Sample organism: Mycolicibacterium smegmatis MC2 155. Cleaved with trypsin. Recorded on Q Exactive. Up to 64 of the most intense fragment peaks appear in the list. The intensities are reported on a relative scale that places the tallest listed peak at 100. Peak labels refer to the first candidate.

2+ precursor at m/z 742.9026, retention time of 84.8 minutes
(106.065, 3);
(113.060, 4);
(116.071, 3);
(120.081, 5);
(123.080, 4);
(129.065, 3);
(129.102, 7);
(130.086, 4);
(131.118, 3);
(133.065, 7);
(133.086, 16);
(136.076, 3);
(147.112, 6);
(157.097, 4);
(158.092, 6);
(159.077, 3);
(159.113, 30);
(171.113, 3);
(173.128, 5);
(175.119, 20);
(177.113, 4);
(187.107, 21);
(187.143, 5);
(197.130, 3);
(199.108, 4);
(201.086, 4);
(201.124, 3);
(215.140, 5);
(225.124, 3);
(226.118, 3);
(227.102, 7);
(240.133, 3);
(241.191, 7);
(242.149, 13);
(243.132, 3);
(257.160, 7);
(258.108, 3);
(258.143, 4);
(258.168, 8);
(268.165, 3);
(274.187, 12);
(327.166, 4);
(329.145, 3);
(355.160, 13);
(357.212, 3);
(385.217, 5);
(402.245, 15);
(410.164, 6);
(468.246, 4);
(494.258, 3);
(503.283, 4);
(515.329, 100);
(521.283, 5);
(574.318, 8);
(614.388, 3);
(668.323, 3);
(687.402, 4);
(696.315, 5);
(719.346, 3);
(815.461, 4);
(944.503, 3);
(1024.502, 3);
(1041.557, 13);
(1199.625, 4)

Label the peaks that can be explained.
129.10 (y1-H2O), 130.09 (y1-NH3), 147.11 (y1), 159.11 (a2), 187.11 (b2), 240.13 (internal-VGT-H2O), 258.14 (internal-VGT), 268.17 (b3-H2O), 329.15 (internal-AEQ), 355.16 (internal-PEQ), 357.21 (y3-NH3), 468.25 (internal-PEQI), 503.28 (y4), 521.28 (y9²⁺), 574.32 (y5), 668.32 (internal-PEQIAE), 687.40 (y6), 815.46 (y7), 944.50 (y8), 1041.56 (y9), 1199.63 (y11)

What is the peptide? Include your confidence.
SVVGTPEQIAEQVK 99%

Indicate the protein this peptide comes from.
Luciferase-like oxidoreductase (MSMEI_3535, I7FMR4), residues 256 to 269.

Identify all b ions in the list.
b2.